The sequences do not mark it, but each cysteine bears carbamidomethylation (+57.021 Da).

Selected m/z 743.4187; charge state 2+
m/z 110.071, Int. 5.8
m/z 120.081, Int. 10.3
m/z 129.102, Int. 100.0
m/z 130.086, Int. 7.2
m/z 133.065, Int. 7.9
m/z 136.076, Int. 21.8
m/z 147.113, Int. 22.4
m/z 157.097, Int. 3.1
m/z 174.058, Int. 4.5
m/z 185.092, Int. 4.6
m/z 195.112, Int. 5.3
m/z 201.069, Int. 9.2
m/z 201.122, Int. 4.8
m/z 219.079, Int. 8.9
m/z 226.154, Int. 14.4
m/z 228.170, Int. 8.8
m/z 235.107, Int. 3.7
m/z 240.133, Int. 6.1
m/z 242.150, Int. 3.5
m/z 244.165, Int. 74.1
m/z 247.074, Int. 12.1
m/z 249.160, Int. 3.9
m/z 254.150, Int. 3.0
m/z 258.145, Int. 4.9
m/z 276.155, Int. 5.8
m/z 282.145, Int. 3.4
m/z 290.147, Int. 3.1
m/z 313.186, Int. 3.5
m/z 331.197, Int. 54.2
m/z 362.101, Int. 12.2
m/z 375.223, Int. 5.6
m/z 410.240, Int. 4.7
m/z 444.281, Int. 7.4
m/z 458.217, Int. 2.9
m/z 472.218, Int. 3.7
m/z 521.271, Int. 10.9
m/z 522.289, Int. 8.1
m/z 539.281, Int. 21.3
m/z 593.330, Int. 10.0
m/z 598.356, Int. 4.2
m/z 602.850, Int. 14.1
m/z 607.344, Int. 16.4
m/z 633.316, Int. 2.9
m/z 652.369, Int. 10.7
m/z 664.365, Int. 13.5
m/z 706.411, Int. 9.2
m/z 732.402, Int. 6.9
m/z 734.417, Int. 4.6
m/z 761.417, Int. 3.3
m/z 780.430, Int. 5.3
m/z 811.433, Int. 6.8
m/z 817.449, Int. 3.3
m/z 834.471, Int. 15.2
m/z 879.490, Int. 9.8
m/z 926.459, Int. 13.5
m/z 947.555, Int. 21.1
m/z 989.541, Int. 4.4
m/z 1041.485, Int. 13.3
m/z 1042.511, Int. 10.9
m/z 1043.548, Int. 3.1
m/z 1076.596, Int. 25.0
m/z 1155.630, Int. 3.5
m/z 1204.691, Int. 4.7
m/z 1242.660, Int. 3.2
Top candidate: (-17.03)-QAVKELQVYISPK (very high)
Calculated monoisotopic mass: 1484.8239 Da; Mass error: -0.7 ppm; Backbone bonds with an ion: 10 of 12; Protein: Vascular cell adhesion protein 1 (VCAM1, P19320); Taxon: Homo sapiens
Peak labels: y1 at 147.11, y2 at 244.17, y3 at 331.20, y4 at 444.28, y5 at 607.34, y6 at 706.41, y7 at 834.47, y8 at 947.56, y9 at 1076.60, y10 at 1204.69, y10 2+ at 602.85, b3 at 282.15, b4 at 410.24, b5 at 539.28, b6 at 652.37, b7 at 780.43, b8 at 879.49, b10 at 1155.63, b11 at 1242.66, y1-H2O at 129.10, y1-NH3 at 130.09, y2-H2O at 226.15, y3-H2O at 313.19, y7-NH3 at 817.45, b5-H2O at 521.27, a3 at 254.15, p-H2O 2+ at 734.42, int. SP-CO at 157.10, int. SP at 185.09, int. IS at 201.12, int. VK at 228.17, int. KE-H2O at 240.13, int. LQ at 242.15, int. KE at 258.15, imm(Y) at 136.08

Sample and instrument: In terms of species, the sample is from Homo sapiens. The data were collected using HCD fragmentation.